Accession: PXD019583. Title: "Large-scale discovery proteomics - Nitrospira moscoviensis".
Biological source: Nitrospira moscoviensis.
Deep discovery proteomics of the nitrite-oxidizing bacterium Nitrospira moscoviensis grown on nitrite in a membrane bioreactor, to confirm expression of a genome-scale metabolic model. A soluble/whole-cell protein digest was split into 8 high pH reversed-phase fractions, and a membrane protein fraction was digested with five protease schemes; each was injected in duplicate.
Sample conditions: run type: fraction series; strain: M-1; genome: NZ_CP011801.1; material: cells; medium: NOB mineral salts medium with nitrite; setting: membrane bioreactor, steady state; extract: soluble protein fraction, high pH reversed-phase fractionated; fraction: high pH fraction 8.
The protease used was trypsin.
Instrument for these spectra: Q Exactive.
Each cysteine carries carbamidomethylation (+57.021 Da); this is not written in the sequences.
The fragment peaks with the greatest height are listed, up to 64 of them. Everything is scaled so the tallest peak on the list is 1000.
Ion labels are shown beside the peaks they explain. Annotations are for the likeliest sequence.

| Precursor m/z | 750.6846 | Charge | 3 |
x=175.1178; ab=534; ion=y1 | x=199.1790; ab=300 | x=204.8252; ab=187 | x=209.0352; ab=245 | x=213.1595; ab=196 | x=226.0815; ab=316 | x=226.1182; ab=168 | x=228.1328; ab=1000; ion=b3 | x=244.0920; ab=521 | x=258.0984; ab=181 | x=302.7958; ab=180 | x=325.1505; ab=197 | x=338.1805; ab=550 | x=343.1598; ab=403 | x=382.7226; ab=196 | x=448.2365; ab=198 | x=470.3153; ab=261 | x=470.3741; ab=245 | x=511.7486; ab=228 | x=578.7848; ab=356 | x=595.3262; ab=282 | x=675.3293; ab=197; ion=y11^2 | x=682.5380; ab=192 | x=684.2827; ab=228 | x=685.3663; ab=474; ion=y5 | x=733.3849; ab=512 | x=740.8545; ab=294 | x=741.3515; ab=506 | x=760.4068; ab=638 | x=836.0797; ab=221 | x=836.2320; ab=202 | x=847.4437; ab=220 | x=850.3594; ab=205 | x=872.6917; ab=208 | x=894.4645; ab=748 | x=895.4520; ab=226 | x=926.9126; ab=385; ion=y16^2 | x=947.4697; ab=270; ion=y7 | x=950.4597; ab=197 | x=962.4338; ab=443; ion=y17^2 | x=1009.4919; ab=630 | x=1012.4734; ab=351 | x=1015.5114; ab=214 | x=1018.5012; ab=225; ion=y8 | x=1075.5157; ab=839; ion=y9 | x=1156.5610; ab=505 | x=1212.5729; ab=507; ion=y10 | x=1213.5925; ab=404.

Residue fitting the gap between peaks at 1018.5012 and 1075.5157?
Gap: 57.0145 | Match: glycine (G) | Residue mass: 57.0215

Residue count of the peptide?
A total of 21 residues.

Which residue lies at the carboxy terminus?
Arginine (R)

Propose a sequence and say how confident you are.
GGLVAEDGTTHHGAFDYAYLR
Estimated confidence: almost certain
Not ruled out: none

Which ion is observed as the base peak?
At m/z 228.1328: b3, corresponding to the first 3 residues (GGL), charge 1+.

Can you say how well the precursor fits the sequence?
Calc. m/z 750.6907, error -8.1 ppm.

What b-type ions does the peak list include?
b3.

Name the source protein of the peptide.
1-deoxy-D-xylulose-5-phosphate synthase (dxs, A0A0K2G973), residues 417 to 437.